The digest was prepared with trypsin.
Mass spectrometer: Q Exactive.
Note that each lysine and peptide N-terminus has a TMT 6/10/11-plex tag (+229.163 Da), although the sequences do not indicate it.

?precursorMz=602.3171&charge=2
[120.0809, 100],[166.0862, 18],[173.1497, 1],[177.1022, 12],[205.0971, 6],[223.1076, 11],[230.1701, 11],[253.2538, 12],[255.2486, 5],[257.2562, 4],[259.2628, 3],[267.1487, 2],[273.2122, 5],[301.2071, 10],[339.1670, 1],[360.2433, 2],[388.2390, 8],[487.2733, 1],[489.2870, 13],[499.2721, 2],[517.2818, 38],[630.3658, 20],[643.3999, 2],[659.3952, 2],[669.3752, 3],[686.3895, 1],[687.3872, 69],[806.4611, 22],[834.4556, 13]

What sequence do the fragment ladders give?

In neutral form, the 2+ precursor at m/z 602.3171 has a mass of 1202.620 Da.

We read the b series from the N-terminus, starting from a proton (1.007):
b1 301.2071: +300.1998 = A with the terminal +229.16
b2 388.2390: +87.0319 = S
b3 517.2818: +129.0428 = E
b4 630.3658: +113.0840 = L/I
b5 687.3872: +57.0214 = G
b6 834.4556: +147.0684 = F
Difference between MH+ less water and the last b ion: 351.16 = a gap that this step does not resolve

Reading, N- to C-terminus: ASELGF{351.16} (unresolved stretches are given as masses). L is written for L/I.

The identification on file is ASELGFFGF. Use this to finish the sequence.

Gap 351.16 -> FGF (351.158)
Peptide mass: 1202.617 Da (calculated).

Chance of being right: 0.99
Labelled peaks:
120.08 → F immonium
687.39 → b5
517.28 → b3
806.46 → a6
630.37 → b4
166.09 → y1
489.29 → a3
834.46 → b6
230.17 → intact tag
223.11 → y2
301.21 → b1
388.24 → b2
205.10 → y2-H2O
273.21 → a1
669.38 → b5-H2O
360.24 → a2
499.27 → b3-H2O
659.40 → a5